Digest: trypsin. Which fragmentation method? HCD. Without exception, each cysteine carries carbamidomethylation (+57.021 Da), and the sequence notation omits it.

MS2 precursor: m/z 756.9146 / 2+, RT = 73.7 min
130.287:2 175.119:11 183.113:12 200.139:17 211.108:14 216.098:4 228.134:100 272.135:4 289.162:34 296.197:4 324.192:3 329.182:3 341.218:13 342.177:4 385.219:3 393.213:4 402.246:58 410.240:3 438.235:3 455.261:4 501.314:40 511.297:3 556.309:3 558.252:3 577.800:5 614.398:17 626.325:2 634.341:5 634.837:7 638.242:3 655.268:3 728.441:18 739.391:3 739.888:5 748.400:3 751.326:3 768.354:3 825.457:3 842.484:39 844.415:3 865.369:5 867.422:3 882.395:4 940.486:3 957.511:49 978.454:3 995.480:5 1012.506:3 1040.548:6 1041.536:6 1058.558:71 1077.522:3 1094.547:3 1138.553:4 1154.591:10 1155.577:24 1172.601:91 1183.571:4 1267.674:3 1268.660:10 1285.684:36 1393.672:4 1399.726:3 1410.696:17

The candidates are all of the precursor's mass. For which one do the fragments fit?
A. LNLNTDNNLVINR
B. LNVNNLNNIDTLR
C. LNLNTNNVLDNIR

Best fit: A
Count of matched b and y ions: 17 for A, 4 for B and 11 for C.

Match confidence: 99%
Identified fragments: y1+ (175.119); a2+ (200.139); b2-NH3+ (211.108); int(NT) (216.098); b2+ (228.134); y2-NH3+ (272.135); y2+ (289.162); b3-NH3+ (324.192); int(LNT) (329.182); b3+ (341.218); int(NLN) (342.177); y3-NH3+ (385.219); y3+ (402.246); b4-NH3+ (438.235); b4+ (455.261); y4+ (501.314); b5+ (556.309); y10-H2O++ (577.800); y5+ (614.398); y11-H2O++ (634.341); y11-NH3++ (634.837); y6+ (728.441); parent-NH3++ (748.400); b7-NH3+ (768.354); y7-NH3+ (825.457); y7+ (842.484); b8-NH3+ (882.395); y8-NH3+ (940.486); y8+ (957.511); b9-NH3+ (995.480); b9+ (1012.506); y9-H2O+ (1040.548); y9-NH3+ (1041.536); y9+ (1058.558); b10-NH3+ (1094.547); y10-H2O+ (1154.591); y10-NH3+ (1155.577); y10+ (1172.601); y11-H2O+ (1267.674); y11-NH3+ (1268.660); y11+ (1285.684); y12+ (1399.726)